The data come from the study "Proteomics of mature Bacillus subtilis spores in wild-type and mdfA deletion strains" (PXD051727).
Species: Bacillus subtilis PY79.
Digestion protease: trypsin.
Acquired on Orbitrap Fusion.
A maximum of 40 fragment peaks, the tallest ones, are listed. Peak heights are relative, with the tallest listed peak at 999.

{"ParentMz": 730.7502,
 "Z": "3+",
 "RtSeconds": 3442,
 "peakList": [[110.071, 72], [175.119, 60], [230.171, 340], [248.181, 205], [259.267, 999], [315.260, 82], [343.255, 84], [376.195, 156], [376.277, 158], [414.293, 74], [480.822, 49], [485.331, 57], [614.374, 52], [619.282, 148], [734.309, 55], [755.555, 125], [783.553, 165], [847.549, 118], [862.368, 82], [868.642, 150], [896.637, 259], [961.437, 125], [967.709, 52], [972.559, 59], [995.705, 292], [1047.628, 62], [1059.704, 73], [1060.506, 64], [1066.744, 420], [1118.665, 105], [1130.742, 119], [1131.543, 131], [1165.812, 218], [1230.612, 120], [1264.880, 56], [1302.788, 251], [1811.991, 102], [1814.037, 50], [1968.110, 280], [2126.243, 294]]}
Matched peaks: 175.119 (y1) | 230.171 (whole tag) | 376.195 (y3) | 480.822 (b4^2) | 619.282 (y5) | 734.309 (y6) | 783.553 (b3-CH4SO) | 847.549 (b3) | 862.368 (y7) | 896.637 (b4-CH4SO) | 961.437 (y8) | 995.705 (b5-CH4SO) | 1059.704 (b5) | 1060.506 (y9) | 1066.744 (b6-CH4SO) | 1130.742 (b6) | 1131.543 (y10) | 1165.812 (b7-CH4SO) | 1230.612 (y11) | 1264.880 (b8-CH4SO) | 1814.037 (y14)
Possible sequences:
#1 (tmt)-M(ox)K(tmt)LIVAVVQDQDSNR: almost certain
Modified residues: a TMT 6/10/11-plex tag on the N-terminus, oxidation on M1 and a TMT 6/10/11-plex tag on K2
Molecular formula: C88[13C]8H166N24[15N]2O29S
Monoisotopic mass: 2189.2244 Da
Error: +2.0 ppm
Explained intensity: 49%
Bond coverage: 11 of 14
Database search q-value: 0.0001
Apparently also in the isolation window: (tmt)-IAAEGSTLIK(tmt) [z=2] - 376.277 (y1) | 414.293 (b2) | 485.331 (b3) | 614.374 (b4) | 972.559 (b8) | 1047.628 (y8) | 1118.665 (y9)